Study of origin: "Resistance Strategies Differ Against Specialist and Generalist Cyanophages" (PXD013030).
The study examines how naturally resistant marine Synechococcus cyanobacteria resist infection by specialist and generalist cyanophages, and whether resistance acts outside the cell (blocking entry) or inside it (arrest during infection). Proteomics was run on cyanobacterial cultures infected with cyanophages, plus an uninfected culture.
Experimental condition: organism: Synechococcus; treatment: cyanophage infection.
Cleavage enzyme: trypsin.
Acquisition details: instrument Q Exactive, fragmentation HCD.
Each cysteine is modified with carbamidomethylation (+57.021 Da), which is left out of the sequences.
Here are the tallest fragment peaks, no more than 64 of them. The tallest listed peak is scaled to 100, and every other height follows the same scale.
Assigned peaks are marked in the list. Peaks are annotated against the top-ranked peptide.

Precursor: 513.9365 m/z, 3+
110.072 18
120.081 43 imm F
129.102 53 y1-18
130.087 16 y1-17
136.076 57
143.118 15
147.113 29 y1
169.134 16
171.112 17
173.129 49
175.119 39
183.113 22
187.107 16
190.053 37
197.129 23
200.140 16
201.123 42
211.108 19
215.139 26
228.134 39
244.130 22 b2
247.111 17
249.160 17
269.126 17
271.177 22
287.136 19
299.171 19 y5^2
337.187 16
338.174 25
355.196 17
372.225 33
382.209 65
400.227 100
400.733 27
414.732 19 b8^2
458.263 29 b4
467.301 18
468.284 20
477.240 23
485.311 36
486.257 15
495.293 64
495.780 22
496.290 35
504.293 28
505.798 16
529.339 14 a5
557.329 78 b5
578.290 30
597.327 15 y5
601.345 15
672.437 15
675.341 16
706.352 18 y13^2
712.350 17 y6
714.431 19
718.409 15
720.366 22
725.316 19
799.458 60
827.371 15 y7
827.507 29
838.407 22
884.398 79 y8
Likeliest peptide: KDTLVVGDDTFTTK
Confidence in the match: very high
Runners-up: none
Molecular formula: C67H110N16O25 | Theoretical neutral mass: 1538.7828 Da | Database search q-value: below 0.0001 | Precursor neutral mass: 1538.788 Da | Order taken from the database: T3-L4, T10-T13